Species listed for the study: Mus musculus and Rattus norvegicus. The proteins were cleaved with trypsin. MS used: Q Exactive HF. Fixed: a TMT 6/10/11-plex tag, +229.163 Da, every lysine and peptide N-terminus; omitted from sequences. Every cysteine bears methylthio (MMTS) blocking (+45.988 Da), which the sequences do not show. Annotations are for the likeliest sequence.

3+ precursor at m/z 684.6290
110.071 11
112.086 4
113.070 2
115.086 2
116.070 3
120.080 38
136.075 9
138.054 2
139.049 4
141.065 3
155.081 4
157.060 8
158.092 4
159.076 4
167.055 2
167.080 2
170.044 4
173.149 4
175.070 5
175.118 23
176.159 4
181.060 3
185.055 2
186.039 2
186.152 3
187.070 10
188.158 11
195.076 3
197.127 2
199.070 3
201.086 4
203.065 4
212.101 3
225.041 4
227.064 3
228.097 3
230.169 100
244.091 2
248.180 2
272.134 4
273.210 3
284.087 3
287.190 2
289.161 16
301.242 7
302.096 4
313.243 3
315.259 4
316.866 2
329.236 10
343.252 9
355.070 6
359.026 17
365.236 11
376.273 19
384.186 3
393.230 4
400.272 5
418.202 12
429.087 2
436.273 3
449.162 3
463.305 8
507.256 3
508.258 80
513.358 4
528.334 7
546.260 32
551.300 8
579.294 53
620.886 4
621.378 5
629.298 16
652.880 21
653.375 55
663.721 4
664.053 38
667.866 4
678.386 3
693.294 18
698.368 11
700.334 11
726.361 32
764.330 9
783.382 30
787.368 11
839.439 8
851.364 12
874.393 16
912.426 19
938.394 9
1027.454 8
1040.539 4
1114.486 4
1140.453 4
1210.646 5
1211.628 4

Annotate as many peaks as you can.
175.118: y1 +R
289.161: y2 +N
418.202: y3 +E
546.260: y5 +GA
693.294: y6 +M[Oxidation]
764.330: y7 +A
851.364: y8 +S
938.394: y9 +S
1140.453: y11 +DS
393.230: b1 +Y
508.258: b2 +D
579.294: b3 +A
726.361: b4 +F
783.382: b5 +G
912.426: b6 +E
1027.454: b7 +D
1114.486: b8 +S
158.092: y1-NH3
272.134: y2-NH3
629.298: y6-CH4SO
700.334: y7-CH4SO
787.368: y8-CH4SO
874.393: y9-CH4SO
365.236: a1
551.300: a3
698.368: a4
141.065: int SA-H2O
157.060: int SS-H2O
159.076: int SA
175.070: int SS
185.055: int DS-H2O
187.070: int DA
201.086: int AE
203.065: int DS
244.091: int EN
284.087: int GED-H2O
302.096: int GED
449.162: int FGED
112.086: imm(R-NH3)
120.080: imm(F)
136.075: imm(Y)
230.169: tag ion

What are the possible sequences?
YDAFGEDSSSAM[Oxidation]GAENR (prob. 99%)